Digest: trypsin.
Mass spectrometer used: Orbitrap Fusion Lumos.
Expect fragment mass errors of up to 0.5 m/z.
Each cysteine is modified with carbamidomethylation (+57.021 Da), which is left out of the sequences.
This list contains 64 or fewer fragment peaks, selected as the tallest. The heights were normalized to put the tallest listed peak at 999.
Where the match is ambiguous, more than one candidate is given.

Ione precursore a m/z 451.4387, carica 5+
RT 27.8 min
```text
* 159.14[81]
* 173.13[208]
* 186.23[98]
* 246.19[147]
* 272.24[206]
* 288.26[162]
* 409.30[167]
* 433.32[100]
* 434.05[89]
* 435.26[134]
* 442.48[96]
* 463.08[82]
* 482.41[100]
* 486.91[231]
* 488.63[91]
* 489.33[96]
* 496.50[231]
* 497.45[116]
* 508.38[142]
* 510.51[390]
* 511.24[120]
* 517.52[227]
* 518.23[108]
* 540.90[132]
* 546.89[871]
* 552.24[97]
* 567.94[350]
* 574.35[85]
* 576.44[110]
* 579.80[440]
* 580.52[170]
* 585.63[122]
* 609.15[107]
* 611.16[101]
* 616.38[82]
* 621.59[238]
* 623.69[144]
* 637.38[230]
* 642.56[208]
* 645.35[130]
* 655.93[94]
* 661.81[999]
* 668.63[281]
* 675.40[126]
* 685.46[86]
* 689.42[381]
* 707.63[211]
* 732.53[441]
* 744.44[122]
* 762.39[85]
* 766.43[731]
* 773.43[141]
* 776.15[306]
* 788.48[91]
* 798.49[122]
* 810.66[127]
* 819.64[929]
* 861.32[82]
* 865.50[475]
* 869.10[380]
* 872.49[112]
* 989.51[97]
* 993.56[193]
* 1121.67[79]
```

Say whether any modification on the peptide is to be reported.
None to report.

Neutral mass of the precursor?
With 1.00728 as the proton mass, (m/z − 1.00728) × 5 = 2252.157 Da.

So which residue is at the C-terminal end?
Arginine [R].

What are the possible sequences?
ASLGGMVSSKDVQKVEEVHPR (99%)

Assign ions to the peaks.
- 159.14: b2
- 272.24: y2 or b3
- 409.30: y3
- 433.32: y7++
- 508.38: y4
- 517.52: b11++
- 546.89: y14+++
- 579.80: y15+++
- 611.16: y10++
- 616.38: b7
- 623.69: y16+++
- 637.38: y5
- 661.81: y18+++ or b19+++
- 668.63: y11++
- 675.40: a8
- 732.53: y12++
- 744.44: b15++
- 762.39: a9
- 766.43: y6
- 776.15: y13++
- 810.66: y14-H2O++
- 819.64: y14++
- 865.50: y7
- 869.10: y15++
- 993.56: y8
- 1121.67: y9

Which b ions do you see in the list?
b2, b7, b11 and b15.

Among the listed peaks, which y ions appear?
y3, y4, y5, y6, y7, y8, y9, y10, y11, y12, y13, y14, y15 and y16.

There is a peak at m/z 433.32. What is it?
m/z 433.32 represents y7++, namely the last 7 residues (VEEVHPR), charge 2+.

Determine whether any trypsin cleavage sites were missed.
The sequence shows 2: after K10 and K14.